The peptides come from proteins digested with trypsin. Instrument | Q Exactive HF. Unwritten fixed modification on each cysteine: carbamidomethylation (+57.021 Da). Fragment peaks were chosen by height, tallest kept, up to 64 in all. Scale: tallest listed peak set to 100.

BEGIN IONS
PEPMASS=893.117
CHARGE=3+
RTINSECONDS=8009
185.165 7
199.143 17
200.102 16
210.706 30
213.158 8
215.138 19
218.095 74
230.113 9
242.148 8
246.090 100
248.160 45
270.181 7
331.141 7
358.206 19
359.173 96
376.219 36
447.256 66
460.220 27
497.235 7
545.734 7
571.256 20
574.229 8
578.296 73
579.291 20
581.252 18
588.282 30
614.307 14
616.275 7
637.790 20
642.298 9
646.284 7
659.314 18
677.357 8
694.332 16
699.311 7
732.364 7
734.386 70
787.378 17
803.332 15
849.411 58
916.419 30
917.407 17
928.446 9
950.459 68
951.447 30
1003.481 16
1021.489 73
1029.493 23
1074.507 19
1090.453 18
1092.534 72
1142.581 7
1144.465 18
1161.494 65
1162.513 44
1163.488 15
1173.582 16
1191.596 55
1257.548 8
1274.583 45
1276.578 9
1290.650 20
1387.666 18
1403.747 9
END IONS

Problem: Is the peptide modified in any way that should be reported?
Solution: No, nothing to report.

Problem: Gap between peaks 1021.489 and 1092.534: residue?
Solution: With a residue mass of 71.037, alanine (A) matches the gap of 71.045.

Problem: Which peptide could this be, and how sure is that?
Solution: NMITGAAQMDGAILVVAATDGVMAQTK
Match probability: 99%

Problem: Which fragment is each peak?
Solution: 248.160 -> y2+; 376.219 -> y3+; 447.256 -> y4+; 578.296 -> y5+; 677.357 -> y6+; 734.386 -> y7+; 849.411 -> y8+; 950.459 -> y9+; 1021.489 -> y10+; 1092.534 -> y11+; 1191.596 -> y12+; 1290.650 -> y13+; 1403.747 -> y14+; 246.090 -> b2+; 359.173 -> b3+; 460.220 -> b4+; 588.282 -> b6+; 659.314 -> b7+; 787.378 -> b8+; 1090.453 -> b11+; 1161.494 -> b12+; 1274.583 -> b13+; 1387.666 -> b14+; 358.206 -> y3-H2O+; 1003.481 -> y10-H2O+; 1074.507 -> y11-H2O+; 1173.582 -> y12-H2O+; 571.256 -> b6-NH3+; 642.298 -> b7-NH3+; 1144.465 -> b12-NH3+; 1257.548 -> b13-NH3+; 218.095 -> a2+; 185.165 -> internal LV-CO; 199.143 -> internal VV; 200.102 -> internal AQ; 213.158 -> internal LV; 215.138 -> internal IT; 230.113 -> internal QT; 242.148 -> internal GAI; 270.181 -> internal VVA; 331.141 -> internal AQM

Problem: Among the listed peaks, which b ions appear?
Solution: b2, b3, b4, b6, b7, b8, b11, b12, b13 and b14.

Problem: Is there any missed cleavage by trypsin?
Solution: No site was missed.

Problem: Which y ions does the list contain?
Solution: y2, y3, y4, y5, y6, y7, y8, y9, y10, y11, y12, y13 and y14.

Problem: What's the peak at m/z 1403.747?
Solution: m/z 1403.747 is y14+: the last 14 residues (LVVAATDGVMAQTK), charge 1+.